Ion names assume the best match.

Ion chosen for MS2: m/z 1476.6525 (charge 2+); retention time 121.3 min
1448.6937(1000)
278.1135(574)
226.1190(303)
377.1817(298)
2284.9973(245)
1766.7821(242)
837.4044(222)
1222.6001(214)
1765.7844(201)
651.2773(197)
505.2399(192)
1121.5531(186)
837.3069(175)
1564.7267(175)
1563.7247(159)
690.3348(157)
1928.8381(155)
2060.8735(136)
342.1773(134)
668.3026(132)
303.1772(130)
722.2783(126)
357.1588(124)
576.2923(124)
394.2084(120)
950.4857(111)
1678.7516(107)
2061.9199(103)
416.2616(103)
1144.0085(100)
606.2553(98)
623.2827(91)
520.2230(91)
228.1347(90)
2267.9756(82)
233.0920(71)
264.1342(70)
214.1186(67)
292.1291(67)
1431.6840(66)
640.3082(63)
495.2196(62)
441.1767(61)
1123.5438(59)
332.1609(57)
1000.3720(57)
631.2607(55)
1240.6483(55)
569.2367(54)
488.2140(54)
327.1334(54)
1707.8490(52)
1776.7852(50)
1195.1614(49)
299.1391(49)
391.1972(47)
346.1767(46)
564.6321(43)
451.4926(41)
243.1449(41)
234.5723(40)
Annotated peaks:
- y2+ +QR, 303.1772
- y3+ +I, 416.2616
- y4+ +C[Carbamidomethyl], 576.2923
- y5+ +N, 690.3348
- y6+ +F, 837.4044
- y7+ +I, 950.4857
- y9+ +GN, 1121.5531
- y10+ +T, 1222.6001
- y12+ +PE, 1448.6937
- y13+ +D, 1563.7247
- y14+ +D, 1678.7516
- y15+ +S, 1765.7844
- y16+ +Y, 1928.8381
- y19+ +PQM, 2284.9973
- b2+ +YN, 278.1135
- b3+ +V, 377.1817
- b4+ +Q, 505.2399
- b5+ +Y, 668.3026
- y19-NH3+, 2267.9756
- b4-NH3+, 488.2140
- b5-NH3+, 651.2773
- a5+, 640.3082
- int. NV, 214.1186
- int. PQ, 226.1190
- int. VQ, 228.1347
- int. QY-CO, 264.1342
- int. QY, 292.1291
- int. NVQ, 342.1773
- int. PQM, 357.1588
- int. VQY, 391.1972
- int. YPQM, 520.2230
- int. PQMYSD, 722.2783
- y13+ iso1, 1564.7267
- y15+ iso1, 1766.7821
Top hit: YNVQYPQMYSDDPETGNIFNC[Carbamidomethyl]IQR [high, 99%]
Chemical formula: C128H186N34O43S2; Calculated mass: 2951.2854 Da; Mass error: +1.7 ppm; Backbone bonds with an ion: 17 of 23; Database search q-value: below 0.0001; Protein: Glutathione S-transferase 3, mitochondrial (mgst3a, A0A8C4FA87); Protein positions: 146-169; Species: Dicentrarchus labrax; Order taken from the database: Y1-N2, P6-M8, P13-E14, G16-N17, Q23-R24

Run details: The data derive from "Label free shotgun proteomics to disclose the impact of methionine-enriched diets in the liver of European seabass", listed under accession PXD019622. Organism of origin: Dicentrarchus labrax. Sample details: material: liver; time: 85 days of feeding. Digestion enzyme: trypsin. Acquisition was done on Q Exactive.